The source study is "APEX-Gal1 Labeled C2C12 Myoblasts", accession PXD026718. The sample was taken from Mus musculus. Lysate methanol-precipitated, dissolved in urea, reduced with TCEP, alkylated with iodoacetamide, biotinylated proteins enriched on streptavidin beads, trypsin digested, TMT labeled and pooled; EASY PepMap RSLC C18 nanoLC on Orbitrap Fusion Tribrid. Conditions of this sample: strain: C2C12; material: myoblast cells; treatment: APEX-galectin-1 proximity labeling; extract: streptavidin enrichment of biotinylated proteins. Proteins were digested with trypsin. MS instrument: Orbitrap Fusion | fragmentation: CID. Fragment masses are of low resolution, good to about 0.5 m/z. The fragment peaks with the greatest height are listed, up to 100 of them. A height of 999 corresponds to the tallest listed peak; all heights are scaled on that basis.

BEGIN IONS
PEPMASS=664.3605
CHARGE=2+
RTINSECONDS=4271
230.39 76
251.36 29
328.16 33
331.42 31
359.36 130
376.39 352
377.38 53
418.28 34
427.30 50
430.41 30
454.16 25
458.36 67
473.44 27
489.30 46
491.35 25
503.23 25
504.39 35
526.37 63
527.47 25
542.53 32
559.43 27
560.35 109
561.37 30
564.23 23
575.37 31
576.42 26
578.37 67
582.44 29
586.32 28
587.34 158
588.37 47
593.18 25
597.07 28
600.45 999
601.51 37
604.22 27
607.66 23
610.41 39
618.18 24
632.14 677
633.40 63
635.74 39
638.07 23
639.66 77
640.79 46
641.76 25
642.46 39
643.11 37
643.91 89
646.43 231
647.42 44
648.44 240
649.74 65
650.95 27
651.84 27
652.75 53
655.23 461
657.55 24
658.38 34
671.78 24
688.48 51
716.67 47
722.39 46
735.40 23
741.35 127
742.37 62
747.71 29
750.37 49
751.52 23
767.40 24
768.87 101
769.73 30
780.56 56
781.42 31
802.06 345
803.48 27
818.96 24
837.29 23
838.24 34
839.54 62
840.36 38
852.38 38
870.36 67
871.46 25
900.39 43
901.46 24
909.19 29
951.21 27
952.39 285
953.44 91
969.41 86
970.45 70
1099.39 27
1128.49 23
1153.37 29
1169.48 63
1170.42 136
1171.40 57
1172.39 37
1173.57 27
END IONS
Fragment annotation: 376.39 y_1 +K(+229.16), 491.35 y_2 +D, 578.37 y_3 +S, 741.35 y_4 +Y, 870.36 y_5 +E, 969.41 y_6 +V, 359.36 b_1 +(+229.16)-E, 458.36 b_2 +V, 587.34 b_3 +E, 750.37 b_4 +Y, 837.29 b_5 +S, 952.39 b_6 +D, 560.35 y_3-H2O, 559.43 a_3, 655.23 prec-H2O++, 377.38 y_1 isotope, 588.37 b_3 isotope, 742.37 y_4 isotope, 751.52 b_4 isotope, 871.46 y_5 isotope, 953.44 b_6 isotope
Leading candidate: (+229.16)-EVEYSDK(+229.16) (prob. 98%)
Precursor mass error: -0.6 ppm
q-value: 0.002